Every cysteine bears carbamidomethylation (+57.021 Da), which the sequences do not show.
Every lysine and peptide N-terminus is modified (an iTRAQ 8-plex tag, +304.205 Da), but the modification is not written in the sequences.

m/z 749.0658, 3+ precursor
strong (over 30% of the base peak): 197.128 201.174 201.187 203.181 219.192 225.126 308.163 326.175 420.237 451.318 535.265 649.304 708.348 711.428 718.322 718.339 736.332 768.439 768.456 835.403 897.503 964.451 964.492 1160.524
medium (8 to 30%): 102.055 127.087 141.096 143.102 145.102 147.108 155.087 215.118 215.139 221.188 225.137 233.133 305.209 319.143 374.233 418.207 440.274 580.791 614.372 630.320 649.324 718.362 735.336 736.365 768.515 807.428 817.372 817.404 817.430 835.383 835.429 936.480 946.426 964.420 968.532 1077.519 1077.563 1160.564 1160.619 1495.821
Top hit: DDNSVELTVAEGPYK (confidence 99%)
Chemical formula: C84[13C]14H157N23[15N]2O34
Monoisotopic mass: 2244.1735 Da
Precursor mass error: +0.9 ppm
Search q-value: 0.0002
From protein: Glucosidase II alpha subunit (Ganab, D3ZAN3)
Location: 134-148
Measured neutral mass: 2244.176 Da
Fragment ions: 102.055 is imm(E), 305.209 is cleaved tag, 420.237 is b1, 451.318 is y1, 535.265 is b2, 614.372 is y2, 649.304 is b3, 708.348 is a4, 711.428 is y3, 718.339 is b4-H2O, 736.332 is b4, 768.456 is y4, 817.404 is b5-H2O, 835.403 is b5, 897.503 is y5, 946.426 is b6-H2O, 964.451 is b6, 968.532 is y6, 1077.519 is b7, 1160.564 is b8-H2O

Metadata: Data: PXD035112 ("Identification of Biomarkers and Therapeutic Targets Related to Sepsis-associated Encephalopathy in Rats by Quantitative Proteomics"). The sample material stems from Rattus norvegicus. Experimental condition: strain: Sprague-Dawley; material: whole brain tissue; time: 24 h after surgery; mixed groups: cecal ligation and puncture sepsis and sham surgery. Enzyme: trypsin. Which instrument? TripleTOF 5600.